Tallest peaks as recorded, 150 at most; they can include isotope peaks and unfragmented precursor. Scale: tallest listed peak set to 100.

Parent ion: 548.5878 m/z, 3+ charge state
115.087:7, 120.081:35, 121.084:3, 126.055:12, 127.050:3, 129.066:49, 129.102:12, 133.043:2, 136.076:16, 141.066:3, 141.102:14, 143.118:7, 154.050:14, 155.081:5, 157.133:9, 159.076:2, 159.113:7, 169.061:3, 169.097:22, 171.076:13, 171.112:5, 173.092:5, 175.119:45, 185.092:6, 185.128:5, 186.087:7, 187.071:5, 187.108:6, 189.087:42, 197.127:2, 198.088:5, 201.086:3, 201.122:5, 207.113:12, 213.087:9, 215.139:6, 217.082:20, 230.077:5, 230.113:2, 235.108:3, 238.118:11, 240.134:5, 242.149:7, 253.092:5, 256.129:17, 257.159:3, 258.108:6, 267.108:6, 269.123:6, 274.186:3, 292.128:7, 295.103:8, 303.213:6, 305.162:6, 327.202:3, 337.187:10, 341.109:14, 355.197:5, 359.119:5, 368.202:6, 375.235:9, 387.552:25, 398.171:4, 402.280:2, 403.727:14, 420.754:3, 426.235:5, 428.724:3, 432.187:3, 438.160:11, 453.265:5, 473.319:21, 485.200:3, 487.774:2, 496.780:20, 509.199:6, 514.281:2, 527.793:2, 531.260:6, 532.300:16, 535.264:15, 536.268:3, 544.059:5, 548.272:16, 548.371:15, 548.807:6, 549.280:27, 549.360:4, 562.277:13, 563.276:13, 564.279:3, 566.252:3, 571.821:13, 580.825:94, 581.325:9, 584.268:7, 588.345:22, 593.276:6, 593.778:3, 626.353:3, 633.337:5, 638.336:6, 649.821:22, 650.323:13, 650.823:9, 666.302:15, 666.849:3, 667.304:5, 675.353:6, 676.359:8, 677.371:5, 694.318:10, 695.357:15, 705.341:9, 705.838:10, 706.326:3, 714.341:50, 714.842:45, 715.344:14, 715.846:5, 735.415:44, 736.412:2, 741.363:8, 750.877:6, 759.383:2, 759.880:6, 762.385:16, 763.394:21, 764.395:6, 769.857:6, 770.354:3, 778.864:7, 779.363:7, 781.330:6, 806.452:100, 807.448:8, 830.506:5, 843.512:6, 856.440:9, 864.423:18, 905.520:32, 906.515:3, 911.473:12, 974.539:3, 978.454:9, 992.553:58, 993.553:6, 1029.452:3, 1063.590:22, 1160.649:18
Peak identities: y1 at 175.12 | y2 at 274.19 | y3 at 375.24 | y4 at 535.26 | y5 at 666.30 | y6 at 781.33 | y8 at 1029.45 | y9²⁺ at 593.28 | y10²⁺ at 649.82 | y11²⁺ at 714.34 | y12²⁺ at 778.86 | b2 at 217.08 | b6 at 762.39 | b8 at 978.45 | y2-NH3 at 257.16 | y9-H2O²⁺ at 584.27 | y11-H2O²⁺ at 705.34 | y12-H2O²⁺ at 769.86 | a2 at 189.09 | imm F at 120.08 | imm C(cam) at 133.04 | imm F iso1 at 121.08 | y4 iso1 at 536.27 | y9²⁺ iso1 at 593.78 | y10²⁺ iso1 at 650.32 | y10²⁺ iso2 at 650.82 | y5 iso1 at 667.30 | y11-H2O²⁺ iso1 at 705.84 | y11²⁺ iso1 at 714.84 | y11²⁺ iso2 at 715.34 | y11²⁺ iso3 at 715.85 | y12-H2O²⁺ iso1 at 770.35 | y12²⁺ iso1 at 779.36
Top hit: SEELRFTDMC(+57.02)TVR [0.99]
Mods: carbamidomethylation on C10 | Formula: C67H110N20O24S2 | Theoretical neutral mass: 1642.7443 Da | Matched intensity: 26% | Cleavages seen: 12 of 12 | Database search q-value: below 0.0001 | From protein: Phosphoribosylformylglycinamidine synthase subunit PurL (purL, Q0RB35) | Taxon: Frankia alni | Measured neutral mass: 1642.742 Da

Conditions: The sample analysed here came from Frankia alni ACN14a. Experimental condition: strain: ACN14a. Digestion: trypsin. Instrument for these spectra: Q Exactive.